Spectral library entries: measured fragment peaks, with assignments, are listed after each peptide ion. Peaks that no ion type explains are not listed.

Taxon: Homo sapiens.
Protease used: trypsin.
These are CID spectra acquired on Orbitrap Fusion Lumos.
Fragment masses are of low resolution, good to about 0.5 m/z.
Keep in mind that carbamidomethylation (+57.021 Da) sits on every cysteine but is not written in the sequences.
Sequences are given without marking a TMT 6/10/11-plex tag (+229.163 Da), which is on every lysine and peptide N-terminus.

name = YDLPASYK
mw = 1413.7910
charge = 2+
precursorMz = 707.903
365.26 | 2 a1,
376.27 | 12 y1,
393.22 | 8 b1,
508.31 | 100 b2,
509.21 | 2 b2 13C,
539.38 | 9 y2,
593.37 | 6 a3,
621.41 | 50 b3,
622.30 | 2 b3 13C,
626.46 | 11 y3,
697.46 | 4 y4,
698.96 | 13 p-H2O++,
718.43 | 2 b4,
776.50 | 2 y5-H2O,
789.54 | 6 b5,
794.50 | 83 y5,
795.64 | 3 y5 13C,
858.52 | 3 b6-H2O,
859.60 | 2 b6-H2O 13C,
876.48 | 6 b6,
889.61 | 2 y6-H2O,
907.60 | 72 y6,
908.48 | 5 y6 13C,
1004.63 | 2 y7-H2O,
1021.63 | 3 b7-H2O,
1022.63 | 18 y7,
1039.63 | 4 b7
Assignment confidence: 99%

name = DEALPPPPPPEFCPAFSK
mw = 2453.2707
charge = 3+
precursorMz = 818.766
378.36 | 3 b5++,
426.97 | 3 b6++,
475.46 | 3 b7++,
630.35 | 2 a4,
658.42 | 48 b4,
659.39 | 17 b4 13C,
753.38 | 2 y11++,
755.46 | 3 b5,
756.35 | 1 b5 13C,
778.55 | 6 y5,
779.57 | 3 y5 13C,
850.76 | 4 y13++,
899.45 | 100 y14++,
949.63 | 2 b7,
1311.77 | 1 y9,
1408.78 | 2 y10
Assignment confidence: 99%

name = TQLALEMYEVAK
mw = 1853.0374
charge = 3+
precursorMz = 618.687
376.26 | 42 y1,
377.26 | 9 y1 13C,
429.37 | 2 y2-H2O,
443.46 | 4 b6++,
447.35 | 42 y2,
448.32 | 12 y2 13C,
509.08 | 10 b7++,
544.38 | 4 a3,
546.40 | 14 y3,
547.45 | 6 y3 13C,
590.66 | 26 b8++,
643.50 | 2 b4,
654.76 | 8 b9++,
658.44 | 4 y4-NH3,
675.42 | 6 y4,
704.85 | 100 b10++,
739.81 | 15 b11++,
756.59 | 3 b5,
757.55 | 2 b5 13C,
885.64 | 4 b6,
1016.66 | 4 b7
Assignment confidence: 99%

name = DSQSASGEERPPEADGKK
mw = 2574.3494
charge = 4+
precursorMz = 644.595
345.31 | 7 b1,
376.32 | 5 y1,
395.78 | 95 y3++,
432.28 | 8 b2,
486.16 | 19 y9+++,
489.03 | 17 y5++,
529.13 | 72 y10+++,
553.33 | 10 y6++,
602.07 | 17 y7++,
638.93 | 11 b10++,
650.52 | 13 y8++,
718.42 | 7 b5,
744.64 | 16 y17+++,
800.64 | 25 b13++,
805.47 | 5 b6,
857.49 | 9 y11++,
886.06 | 6 y12++,
893.63 | 100 b15++,
991.52 | 26 b8,
992.53 | 5 b8 13C,
1120.49 | 6 b9
Assignment confidence: 99%

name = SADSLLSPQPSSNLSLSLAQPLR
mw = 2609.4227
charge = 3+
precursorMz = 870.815
385.31 | 67 y3,
386.32 | 13 y3 13C,
496.32 | 11 y4-NH3,
513.38 | 53 y4,
514.30 | 17 y4 13C,
584.43 | 42 y5,
585.46 | 16 y5 13C,
697.54 | 16 y6,
703.47 | 20 b5,
742.26 | 65 y14++,
784.55 | 39 y7,
785.52 | 12 y7 13C,
814.31 | 77 b14++,
816.55 | 97 b6,
817.50 | 48 b6 13C,
854.86 | 96 y16++,
885.61 | 10 b7-H2O,
897.51 | 10 y8,
898.47 | 42 y17++,
903.61 | 100 b7,
904.68 | 58 b7 13C,
954.68 | 9 y18++,
984.67 | 17 y9,
1050.05 | 94 b19++,
1128.75 | 44 b9,
1129.64 | 33 b9 13C,
1482.89 | 12 y14
Assignment confidence: 99%

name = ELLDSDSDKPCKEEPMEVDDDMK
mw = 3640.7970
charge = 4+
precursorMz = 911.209
376.30 | 5 y1,
507.41 | 24 y2,
508.38 | 4 y2 13C,
622.41 | 13 y3,
700.53 | 27 b4,
701.48 | 6 b4 13C,
731.64 | 13 b9++,
736.01 | 12 b13+++,
737.52 | 14 y4,
779.06 | 47 b14+++,
847.11 | 100 y15+++,
852.50 | 14 y5,
898.20 | 14 b17+++,
902.59 | 20 b6,
903.56 | 6 b6 13C,
931.25 | 9 b18+++,
951.48 | 11 y6,
952.65 | 6 y6 13C,
969.56 | 26 b19+++,
981.86 | 30 y19+++,
1007.85 | 23 b20+++,
1046.22 | 38 b21+++,
1080.46 | 6 y7,
1104.62 | 37 b8,
1105.65 | 17 b8 13C,
1167.90 | 9 b14++,
1308.72 | 20 y9,
1309.70 | 11 y9 13C
Assignment confidence: 99%